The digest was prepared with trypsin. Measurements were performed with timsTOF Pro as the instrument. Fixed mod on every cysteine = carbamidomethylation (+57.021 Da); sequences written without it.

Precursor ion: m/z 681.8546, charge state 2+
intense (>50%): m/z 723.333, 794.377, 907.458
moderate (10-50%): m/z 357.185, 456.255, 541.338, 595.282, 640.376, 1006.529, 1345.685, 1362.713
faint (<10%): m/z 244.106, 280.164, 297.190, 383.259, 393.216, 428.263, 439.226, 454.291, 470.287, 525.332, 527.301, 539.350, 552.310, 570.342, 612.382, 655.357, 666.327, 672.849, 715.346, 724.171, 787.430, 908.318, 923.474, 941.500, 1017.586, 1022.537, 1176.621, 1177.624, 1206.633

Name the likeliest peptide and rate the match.
WGLVIAGASDFAR - very strong, 99%

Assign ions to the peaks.
393.216: y(3)
595.282: y(5)
666.327: y(6)
723.333: y(7)
794.377: y(8)
907.458: y(9)
1006.529: y(10)
1176.621: y(12)
244.106: b(2)
357.185: b(3)
456.255: b(4)
640.376: b(6)
428.263: a(4)
612.382: a(6)
672.849: prec-H2O²⁺
1362.713: prec
383.259: internal GLVI
1177.624: y(12)+i

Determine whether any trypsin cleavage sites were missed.
Zero.

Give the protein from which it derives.
Mitochondrial pyruvate carrier (PDIGIT_LOCUS1264, A0A9W4U3B1), residues 98 to 110.

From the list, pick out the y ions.
y3, y5, y6, y7, y8, y9, y10 and y12.

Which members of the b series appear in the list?
b2, b3, b4 and b6.